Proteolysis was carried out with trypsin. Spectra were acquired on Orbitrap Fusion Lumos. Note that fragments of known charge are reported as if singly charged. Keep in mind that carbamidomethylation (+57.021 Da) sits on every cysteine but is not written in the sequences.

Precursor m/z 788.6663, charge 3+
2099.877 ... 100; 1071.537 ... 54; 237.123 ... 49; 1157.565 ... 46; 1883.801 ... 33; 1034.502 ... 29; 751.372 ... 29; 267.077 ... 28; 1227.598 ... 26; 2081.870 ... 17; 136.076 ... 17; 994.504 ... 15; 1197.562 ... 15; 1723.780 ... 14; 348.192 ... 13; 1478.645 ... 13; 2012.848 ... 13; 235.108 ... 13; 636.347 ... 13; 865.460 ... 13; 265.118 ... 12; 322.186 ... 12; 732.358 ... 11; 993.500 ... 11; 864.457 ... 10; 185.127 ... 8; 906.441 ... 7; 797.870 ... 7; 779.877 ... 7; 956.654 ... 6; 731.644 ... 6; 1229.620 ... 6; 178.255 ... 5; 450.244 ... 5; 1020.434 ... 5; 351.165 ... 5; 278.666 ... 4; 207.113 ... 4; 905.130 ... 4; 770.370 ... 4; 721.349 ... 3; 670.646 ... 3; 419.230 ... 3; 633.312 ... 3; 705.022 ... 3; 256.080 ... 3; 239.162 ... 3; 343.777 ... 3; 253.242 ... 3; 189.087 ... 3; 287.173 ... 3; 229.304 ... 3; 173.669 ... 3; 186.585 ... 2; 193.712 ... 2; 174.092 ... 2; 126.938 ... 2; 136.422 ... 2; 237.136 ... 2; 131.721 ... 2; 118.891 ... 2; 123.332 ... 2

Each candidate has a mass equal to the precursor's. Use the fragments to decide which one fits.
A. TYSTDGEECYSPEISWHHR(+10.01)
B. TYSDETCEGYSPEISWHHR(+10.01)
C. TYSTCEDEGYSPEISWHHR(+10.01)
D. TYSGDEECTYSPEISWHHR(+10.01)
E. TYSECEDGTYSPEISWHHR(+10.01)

E, TYSECEDGTYSPEISWHHR(+10.01). b and y ion matches: 7 for A, 7 for B, 7 for C, 7 for D and 10 for E.

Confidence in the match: 0.99
Peak labels: {"136.076": "Imm-Y", "185.127": "y1", "237.123": "a2", "265.118": "b2", "322.186": "y2", "732.358": "y5", "797.870": "y13++", "1071.537": "y8", "1723.780": "y14", "1883.801": "y15", "2012.848": "y16", "2081.870": "y17-H2O", "2099.877": "y17"}